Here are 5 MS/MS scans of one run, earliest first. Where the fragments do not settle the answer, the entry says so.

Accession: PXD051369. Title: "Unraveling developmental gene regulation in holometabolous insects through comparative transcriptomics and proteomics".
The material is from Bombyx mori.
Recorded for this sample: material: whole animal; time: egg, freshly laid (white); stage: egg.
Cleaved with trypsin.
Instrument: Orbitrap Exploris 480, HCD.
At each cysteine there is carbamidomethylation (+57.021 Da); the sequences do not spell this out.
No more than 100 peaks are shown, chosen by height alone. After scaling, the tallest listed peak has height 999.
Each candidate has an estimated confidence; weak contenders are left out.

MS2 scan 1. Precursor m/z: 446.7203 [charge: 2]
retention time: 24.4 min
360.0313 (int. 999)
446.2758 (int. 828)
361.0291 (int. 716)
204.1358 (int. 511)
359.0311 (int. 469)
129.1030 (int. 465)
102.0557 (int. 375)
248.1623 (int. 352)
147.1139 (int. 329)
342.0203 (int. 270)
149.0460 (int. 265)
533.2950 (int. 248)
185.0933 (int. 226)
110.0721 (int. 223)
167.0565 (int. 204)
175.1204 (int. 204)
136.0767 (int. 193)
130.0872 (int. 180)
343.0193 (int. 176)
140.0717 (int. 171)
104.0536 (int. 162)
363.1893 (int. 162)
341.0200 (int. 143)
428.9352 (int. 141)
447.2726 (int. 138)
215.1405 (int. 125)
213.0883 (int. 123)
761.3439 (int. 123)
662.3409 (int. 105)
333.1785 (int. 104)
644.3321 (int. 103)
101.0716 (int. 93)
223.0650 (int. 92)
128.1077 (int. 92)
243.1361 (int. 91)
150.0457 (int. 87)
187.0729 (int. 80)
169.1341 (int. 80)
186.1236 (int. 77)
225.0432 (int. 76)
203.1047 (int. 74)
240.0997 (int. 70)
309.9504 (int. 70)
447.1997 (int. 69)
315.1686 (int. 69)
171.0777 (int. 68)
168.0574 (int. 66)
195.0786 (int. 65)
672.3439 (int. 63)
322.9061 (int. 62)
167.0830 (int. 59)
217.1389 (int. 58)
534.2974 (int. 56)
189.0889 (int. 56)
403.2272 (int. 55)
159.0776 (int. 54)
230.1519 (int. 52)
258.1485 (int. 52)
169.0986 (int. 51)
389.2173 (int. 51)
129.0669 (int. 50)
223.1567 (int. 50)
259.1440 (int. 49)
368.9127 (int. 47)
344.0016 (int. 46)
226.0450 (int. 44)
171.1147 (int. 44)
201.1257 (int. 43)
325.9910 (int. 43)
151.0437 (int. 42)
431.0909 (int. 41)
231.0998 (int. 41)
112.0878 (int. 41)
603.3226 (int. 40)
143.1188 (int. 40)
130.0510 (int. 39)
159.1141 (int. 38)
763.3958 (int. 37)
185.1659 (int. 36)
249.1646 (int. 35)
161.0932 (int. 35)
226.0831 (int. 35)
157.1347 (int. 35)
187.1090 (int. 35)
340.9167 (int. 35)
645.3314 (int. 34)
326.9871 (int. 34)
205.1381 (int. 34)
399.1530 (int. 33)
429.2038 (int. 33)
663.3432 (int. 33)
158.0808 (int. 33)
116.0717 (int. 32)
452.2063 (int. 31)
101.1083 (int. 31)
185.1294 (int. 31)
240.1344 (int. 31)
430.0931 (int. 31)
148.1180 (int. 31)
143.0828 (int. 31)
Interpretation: ETEGLDTK [0.95]
Calculated monoisotopic mass: 891.4185 Da
Fragment matches: 129.1030 y(1)-H2O, 102.0557 a(1), 248.1623 y(2), 147.1139 y(1), 533.2950 y(5), 130.0872 y(1)-NH3, 363.1893 y(3), 213.0883 b(2)-H2O, 662.3409 y(6), 644.3321 y(6)-H2O, 203.1047 a(2), 534.2974 y(5) iso1, 230.1519 y(2)-H2O, 258.1485 y(5)-H2O^2+, 231.0998 b(2), 763.3958 y(7), 249.1646 y(2) iso1, 645.3314 y(6)-H2O iso1, 399.1530 b(4)-H2O, 663.3432 y(6) iso1, 101.1083 Imm-K, 148.1180 y(1) iso1

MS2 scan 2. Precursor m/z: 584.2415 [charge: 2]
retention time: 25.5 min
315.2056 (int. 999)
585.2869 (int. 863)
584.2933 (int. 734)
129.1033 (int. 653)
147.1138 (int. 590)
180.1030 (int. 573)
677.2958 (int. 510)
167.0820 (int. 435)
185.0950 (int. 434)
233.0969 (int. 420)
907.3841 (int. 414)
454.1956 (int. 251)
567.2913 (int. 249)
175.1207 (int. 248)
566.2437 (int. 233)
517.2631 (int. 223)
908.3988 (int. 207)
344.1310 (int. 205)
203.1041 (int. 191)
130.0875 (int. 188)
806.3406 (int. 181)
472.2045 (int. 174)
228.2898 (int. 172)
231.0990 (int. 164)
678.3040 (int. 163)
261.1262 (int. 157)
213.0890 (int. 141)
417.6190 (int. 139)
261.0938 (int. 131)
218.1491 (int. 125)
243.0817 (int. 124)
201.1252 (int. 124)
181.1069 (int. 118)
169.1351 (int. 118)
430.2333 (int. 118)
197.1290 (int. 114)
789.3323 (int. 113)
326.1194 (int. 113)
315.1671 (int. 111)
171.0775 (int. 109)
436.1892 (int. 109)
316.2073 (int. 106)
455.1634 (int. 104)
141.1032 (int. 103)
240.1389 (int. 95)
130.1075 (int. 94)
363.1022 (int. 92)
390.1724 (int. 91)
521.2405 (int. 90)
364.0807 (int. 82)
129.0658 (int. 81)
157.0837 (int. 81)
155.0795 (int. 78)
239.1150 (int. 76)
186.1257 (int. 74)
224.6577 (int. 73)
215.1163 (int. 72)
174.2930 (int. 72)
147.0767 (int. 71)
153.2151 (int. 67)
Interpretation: EMTECSDPAK [0.99]
Calculated monoisotopic mass: 1166.4584 Da
Fragment matches: 315.2056 y(3), 129.1033 y(1)-H2O, 147.1138 y(1), 677.2958 y(6), 185.0950 int DP-CO, 233.0969 a(2), 907.3841 y(8), 454.1956 y(8)^2+, 517.2631 y(5), 344.1310 b(3)-H2O, 203.1041 int TE-CO, 130.0875 y(1)-NH3, 806.3406 y(7), 231.0990 int TE, 678.3040 y(6) iso1, 213.0890 int DP, 261.0938 b(2), 218.1491 y(2), 243.0817 b(2)-H2O, 201.1252 y(2)-NH3, 430.2333 y(4), 316.2073 y(3) iso1, 130.1075 y(1)-H2O iso1, 363.1022 int CSD

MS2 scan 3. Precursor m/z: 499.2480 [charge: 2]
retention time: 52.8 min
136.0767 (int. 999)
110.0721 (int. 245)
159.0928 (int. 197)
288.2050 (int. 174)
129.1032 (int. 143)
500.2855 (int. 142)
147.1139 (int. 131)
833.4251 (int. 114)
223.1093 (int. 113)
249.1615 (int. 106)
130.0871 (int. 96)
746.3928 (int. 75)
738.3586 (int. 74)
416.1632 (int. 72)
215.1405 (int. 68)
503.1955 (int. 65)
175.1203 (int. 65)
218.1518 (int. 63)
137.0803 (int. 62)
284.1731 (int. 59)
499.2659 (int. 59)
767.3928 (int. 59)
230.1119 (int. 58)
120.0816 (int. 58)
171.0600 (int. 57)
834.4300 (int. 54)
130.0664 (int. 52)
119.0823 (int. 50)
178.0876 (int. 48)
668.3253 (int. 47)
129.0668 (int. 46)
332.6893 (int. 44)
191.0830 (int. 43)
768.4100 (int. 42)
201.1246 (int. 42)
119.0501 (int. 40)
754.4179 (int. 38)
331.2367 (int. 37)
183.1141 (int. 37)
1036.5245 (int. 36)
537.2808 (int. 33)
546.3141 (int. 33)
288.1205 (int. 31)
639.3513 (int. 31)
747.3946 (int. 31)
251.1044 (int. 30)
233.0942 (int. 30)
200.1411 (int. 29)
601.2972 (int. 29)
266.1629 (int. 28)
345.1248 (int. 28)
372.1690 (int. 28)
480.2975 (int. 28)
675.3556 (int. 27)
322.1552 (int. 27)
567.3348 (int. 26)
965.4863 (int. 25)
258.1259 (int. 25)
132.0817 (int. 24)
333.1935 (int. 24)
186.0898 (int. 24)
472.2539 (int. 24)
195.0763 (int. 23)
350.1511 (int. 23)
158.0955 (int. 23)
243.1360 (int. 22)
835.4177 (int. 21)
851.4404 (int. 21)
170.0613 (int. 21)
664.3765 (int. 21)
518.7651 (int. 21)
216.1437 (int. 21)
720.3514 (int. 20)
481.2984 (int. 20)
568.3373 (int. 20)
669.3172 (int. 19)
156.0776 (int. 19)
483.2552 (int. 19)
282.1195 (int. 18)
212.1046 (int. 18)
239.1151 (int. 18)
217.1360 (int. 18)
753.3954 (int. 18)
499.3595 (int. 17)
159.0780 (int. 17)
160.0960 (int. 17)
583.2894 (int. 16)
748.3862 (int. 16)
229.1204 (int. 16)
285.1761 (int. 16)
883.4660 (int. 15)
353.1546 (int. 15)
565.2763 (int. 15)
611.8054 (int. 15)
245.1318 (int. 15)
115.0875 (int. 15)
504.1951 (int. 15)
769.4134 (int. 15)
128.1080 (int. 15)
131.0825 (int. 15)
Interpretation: not identified

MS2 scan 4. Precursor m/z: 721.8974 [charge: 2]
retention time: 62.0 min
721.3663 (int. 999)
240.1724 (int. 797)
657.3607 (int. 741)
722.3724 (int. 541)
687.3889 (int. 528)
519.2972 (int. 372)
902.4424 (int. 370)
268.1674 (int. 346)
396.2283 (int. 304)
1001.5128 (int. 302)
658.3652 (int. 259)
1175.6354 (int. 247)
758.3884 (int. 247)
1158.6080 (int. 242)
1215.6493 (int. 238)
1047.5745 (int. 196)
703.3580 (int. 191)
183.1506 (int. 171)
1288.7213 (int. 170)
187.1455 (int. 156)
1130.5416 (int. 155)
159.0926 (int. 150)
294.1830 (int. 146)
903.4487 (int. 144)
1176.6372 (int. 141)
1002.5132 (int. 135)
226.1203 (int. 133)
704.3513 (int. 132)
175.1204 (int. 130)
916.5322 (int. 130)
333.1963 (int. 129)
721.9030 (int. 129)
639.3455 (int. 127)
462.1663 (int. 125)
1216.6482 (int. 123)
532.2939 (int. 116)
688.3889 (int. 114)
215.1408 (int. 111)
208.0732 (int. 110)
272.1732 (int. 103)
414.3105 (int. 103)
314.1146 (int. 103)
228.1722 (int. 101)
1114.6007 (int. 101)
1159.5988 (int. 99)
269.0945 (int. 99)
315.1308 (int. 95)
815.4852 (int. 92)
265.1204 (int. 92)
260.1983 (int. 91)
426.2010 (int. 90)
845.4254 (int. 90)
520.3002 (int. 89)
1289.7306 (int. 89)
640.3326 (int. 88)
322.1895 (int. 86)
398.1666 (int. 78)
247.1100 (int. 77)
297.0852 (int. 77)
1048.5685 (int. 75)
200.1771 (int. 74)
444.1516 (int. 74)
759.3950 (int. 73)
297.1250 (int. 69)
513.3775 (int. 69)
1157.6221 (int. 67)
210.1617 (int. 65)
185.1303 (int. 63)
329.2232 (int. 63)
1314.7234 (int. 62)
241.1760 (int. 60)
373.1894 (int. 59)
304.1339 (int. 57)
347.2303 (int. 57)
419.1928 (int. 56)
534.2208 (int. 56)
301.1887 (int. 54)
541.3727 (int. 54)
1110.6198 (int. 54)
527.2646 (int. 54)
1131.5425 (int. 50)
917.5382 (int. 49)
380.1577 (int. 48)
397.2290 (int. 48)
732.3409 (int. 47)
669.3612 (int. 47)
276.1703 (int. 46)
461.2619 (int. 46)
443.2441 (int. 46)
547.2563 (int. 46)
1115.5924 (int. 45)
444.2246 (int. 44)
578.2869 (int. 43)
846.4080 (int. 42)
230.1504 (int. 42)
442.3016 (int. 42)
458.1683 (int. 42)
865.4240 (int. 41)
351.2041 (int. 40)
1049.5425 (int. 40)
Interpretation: no confident match

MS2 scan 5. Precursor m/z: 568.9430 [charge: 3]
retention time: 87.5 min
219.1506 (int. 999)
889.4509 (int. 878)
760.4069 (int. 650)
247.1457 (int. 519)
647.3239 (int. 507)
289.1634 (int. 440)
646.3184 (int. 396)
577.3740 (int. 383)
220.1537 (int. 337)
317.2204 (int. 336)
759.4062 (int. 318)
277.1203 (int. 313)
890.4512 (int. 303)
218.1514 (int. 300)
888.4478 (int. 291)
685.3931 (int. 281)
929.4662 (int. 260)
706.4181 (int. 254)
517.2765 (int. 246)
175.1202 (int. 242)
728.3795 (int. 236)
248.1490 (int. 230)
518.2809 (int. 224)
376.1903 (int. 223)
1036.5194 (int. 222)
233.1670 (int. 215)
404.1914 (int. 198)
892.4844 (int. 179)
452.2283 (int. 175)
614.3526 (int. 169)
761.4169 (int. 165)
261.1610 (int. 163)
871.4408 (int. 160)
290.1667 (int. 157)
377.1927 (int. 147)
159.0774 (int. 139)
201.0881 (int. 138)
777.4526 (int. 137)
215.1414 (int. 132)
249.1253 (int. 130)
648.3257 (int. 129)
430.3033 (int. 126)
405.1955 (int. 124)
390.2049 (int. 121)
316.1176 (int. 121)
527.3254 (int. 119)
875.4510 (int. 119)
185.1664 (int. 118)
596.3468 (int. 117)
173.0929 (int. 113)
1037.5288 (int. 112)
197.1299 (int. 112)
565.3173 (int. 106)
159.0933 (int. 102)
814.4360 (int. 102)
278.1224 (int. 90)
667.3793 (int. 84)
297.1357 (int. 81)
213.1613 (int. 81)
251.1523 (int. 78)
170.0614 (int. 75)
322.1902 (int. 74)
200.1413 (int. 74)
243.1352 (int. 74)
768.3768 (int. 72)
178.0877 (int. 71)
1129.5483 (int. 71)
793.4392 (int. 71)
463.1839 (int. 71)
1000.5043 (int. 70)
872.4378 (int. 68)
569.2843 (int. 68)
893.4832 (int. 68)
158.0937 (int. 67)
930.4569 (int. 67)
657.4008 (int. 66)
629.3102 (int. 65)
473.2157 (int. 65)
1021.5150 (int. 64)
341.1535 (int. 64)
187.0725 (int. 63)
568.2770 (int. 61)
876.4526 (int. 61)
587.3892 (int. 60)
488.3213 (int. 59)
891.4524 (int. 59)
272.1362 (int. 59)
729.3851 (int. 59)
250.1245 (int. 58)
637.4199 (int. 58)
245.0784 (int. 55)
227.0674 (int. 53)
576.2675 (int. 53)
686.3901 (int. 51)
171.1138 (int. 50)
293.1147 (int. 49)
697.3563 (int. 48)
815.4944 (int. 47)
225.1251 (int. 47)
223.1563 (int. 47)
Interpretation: not identified
Several fragments fit a peptide of similar m/z: KLGLDSAEDAEFIVAK, 3+, precursor 569.31. Ions: 218.1514 y(2), 317.2204 y(3), 430.3033 y(4), 577.3740 y(5), 614.3526 b(6), 706.4181 y(6), 777.4526 y(7), 814.4360 b(8), 1021.5150 y(9)